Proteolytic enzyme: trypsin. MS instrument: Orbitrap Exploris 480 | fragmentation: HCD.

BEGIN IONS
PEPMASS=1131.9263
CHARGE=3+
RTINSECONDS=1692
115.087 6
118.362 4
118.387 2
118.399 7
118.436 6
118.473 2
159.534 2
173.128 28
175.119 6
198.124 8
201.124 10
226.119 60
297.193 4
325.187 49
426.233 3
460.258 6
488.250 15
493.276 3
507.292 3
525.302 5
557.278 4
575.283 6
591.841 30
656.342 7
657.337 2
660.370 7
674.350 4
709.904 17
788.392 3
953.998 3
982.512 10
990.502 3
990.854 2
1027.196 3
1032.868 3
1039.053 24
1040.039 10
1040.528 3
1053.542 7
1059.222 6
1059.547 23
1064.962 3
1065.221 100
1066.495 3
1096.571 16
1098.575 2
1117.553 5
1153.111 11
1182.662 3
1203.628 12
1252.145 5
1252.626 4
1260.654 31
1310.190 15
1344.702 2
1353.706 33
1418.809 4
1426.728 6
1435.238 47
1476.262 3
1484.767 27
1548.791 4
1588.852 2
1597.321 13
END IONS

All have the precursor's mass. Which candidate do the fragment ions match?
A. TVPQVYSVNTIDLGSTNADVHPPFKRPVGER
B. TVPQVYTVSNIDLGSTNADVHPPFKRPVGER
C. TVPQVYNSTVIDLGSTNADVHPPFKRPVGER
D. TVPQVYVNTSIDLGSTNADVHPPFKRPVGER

Option A.

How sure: almost certain, 99%
What each peak is: 173.128 [a2], 175.119 [y1], 198.124 [internal PQ-CO], 201.124 [b2], 226.119 [internal PQ], 325.187 [internal VPQ], 426.233 [b4], 460.258 [y4], 488.250 [internal PQVY], 507.292 [b5-H2O], 525.302 [b5], 575.283 [internal PQVYS], 591.841 [y10^2+], 660.370 [y11^2+], 674.350 [internal PQVYSV], 709.904 [y12^2+], 953.998 [y17^2+], 982.512 [y18^2+], 1032.868 [y28^3+], 1039.053 [y19^2+], 1065.221 [y29^3+], 1096.571 [y20^2+], 1153.111 [y21^2+], 1182.662 [y10], 1203.628 [y22^2+], 1252.145 [y23-NH3^2+], 1260.654 [y23^2+], 1310.190 [y24^2+], 1344.702 [y25-H2O^2+], 1353.706 [y25^2+], 1418.809 [y12], 1426.728 [y26-NH3^2+], 1435.238 [y26^2+], 1476.262 [y27-NH3^2+], 1484.767 [y27^2+], 1548.791 [y28^2+], 1597.321 [y29^2+]